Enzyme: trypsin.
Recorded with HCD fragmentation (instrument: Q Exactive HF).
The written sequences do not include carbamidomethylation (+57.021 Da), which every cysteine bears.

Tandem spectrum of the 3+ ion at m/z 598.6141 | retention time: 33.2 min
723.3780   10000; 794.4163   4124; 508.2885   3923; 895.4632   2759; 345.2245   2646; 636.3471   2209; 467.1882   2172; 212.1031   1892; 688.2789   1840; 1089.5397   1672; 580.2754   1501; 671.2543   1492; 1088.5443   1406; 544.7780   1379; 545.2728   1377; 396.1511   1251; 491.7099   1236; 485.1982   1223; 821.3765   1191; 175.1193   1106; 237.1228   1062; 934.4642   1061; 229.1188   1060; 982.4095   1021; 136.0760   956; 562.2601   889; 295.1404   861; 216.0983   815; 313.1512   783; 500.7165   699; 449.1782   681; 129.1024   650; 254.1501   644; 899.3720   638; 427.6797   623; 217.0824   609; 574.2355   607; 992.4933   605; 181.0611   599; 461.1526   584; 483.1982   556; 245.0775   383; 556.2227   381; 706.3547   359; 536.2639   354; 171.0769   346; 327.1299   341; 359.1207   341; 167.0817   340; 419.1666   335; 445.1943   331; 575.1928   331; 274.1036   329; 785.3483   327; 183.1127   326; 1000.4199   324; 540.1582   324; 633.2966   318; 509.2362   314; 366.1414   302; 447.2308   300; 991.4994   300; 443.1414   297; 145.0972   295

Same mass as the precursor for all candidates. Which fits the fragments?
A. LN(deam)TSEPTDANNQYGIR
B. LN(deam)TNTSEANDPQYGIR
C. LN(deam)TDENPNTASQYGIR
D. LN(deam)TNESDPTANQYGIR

It's C: LN(deam)TDENPNTASQYGIR. b and y ions matched: 5 for A, 5 for B, 13 for C and 5 for D.

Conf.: 0.98
Peak annotations: 136.0760: Imm-Y, 175.1193: y1, 212.1031: internal NP, 216.0983: internal NT, 217.0824: internal N(deam)T, 229.1188: b2, 245.0775: internal DE, 295.1404: internal PNT-18, 313.1512: internal PNT, 345.2245: y3, 359.1207: internal DEN, 445.1943: b4, 461.1526: internal N(deam)TDE, 508.2885: y4, 544.7780: y10-18(2+), 545.2728: y10-17(2+), 556.2227: b5-18, 574.2355: b5, 636.3471: y5, 671.2543: b6-17, 688.2789: b6, 706.3547: y6-17, 723.3780: y6, 794.4163: y7, 895.4632: y8, 899.3720: b8, 982.4095: b9-18, 991.4994: y9-18, 1000.4199: b9, 1088.5443: y10-18, 1089.5397: y10-17